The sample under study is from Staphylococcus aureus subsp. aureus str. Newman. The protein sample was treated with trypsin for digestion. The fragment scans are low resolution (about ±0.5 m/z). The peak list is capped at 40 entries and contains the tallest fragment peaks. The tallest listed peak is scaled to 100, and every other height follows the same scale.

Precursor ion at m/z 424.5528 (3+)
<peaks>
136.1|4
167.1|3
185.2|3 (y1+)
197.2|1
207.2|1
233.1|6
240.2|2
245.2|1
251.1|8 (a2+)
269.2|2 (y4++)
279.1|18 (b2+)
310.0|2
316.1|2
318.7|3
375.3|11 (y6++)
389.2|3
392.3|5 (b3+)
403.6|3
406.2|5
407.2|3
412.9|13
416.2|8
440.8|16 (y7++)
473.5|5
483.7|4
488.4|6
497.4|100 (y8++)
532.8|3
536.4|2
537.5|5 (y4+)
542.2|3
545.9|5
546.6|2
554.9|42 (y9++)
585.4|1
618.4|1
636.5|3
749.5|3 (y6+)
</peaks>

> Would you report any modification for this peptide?
Yep: a heavy SILAC label on R10.

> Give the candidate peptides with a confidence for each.
YDLMLVHTNR(+10.01) 0.99

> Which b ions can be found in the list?
b2 and b3.